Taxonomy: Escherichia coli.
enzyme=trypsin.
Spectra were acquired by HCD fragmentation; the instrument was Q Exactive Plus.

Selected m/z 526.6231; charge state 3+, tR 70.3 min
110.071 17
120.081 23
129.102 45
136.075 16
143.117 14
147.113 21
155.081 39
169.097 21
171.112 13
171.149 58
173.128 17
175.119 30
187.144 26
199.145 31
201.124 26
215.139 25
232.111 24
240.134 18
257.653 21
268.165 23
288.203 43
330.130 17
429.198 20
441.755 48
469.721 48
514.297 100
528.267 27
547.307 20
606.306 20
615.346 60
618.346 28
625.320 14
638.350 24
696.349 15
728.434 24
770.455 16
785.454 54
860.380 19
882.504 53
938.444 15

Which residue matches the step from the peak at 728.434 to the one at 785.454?
Subtraction gives 57.020, which matches the residue mass of glycine (G) (57.021).

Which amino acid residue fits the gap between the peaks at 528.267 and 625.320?
The gap equals 97.053 and corresponds to proline (P), which has a residue mass of 97.053.

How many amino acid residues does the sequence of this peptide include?
Length: 15 residues.

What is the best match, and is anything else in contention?
VVEEAPAPGITPELR
Chance of being right: 99%

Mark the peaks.
- y4, 514.297
- y5, 615.346
- a2, 171.149
- y7, 785.454
- y8, 882.504
- y8 2+, 441.755
- y2, 288.203
- internal-PG, 155.081
- b2, 199.145
- y1, 175.119
- b5, 528.267
- internal-IT-CO, 187.144
- internal-IT, 215.139
- y6, 728.434
- internal-PGI, 268.165
- internal-AP, 169.097
- y4 2+, 257.653
- internal-VEEA, 429.198
- internal-APA, 240.134
- internal-EEA, 330.130
- b6, 625.320
- internal-GI-CO, 143.117
- internal-GI, 171.112

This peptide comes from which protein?
Biotin carboxylase (accC, Q8X9B6), residues 239 to 253.

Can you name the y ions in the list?
y1, y2, y4, y5, y6, y7 and y8.

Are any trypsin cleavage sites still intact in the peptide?
Missed cleavages: none.

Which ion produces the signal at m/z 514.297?
Peak at m/z 514.297, assigned y4: the last 4 residues (PELR), charge 1+.